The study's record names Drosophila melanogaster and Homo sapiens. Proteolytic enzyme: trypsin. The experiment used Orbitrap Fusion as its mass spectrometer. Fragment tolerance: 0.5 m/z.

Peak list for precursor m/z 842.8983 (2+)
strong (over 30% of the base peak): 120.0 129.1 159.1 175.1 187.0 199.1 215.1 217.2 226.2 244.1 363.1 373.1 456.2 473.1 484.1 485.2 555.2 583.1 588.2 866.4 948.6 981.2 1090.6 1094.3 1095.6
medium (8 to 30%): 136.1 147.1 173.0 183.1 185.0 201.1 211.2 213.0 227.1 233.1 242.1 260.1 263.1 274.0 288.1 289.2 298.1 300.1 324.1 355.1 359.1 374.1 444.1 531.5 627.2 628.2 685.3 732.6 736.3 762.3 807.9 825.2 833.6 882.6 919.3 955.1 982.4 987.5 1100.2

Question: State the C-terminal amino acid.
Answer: Lysine (K)

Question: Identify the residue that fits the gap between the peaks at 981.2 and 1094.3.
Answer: Spacing 113.1 -> leucine or isoleucine (L/I), residue mass 113.1.

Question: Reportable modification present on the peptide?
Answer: No reportable modification.

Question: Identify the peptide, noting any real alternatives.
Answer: GEGFSLLDMFGSAPEK
Match confidence: firm, 99%

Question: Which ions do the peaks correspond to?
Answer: b2 = 187.0 | imm. F = 120.0 | y10 = 1094.3 | y1-H2O = 129.1 | y3 = 373.1 | a2 = 159.1 | b3 = 244.1 | y9 = 981.2 | y6 = 588.2 | y8 = 866.4 | y4 = 444.1 | y1 = 147.1 | y3-H2O = 355.1

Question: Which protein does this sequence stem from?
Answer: Probable RNA-binding protein CG14230 (CG14230, Q9VWD4, Drosophila melanogaster), residues 414 to 429.

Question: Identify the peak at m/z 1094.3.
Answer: mz=1094.3; ion=y10; description=the last 10 residues (LDMFGSAPEK), charge 1+

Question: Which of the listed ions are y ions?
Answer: y1, y3, y4, y6, y8, y9 and y10.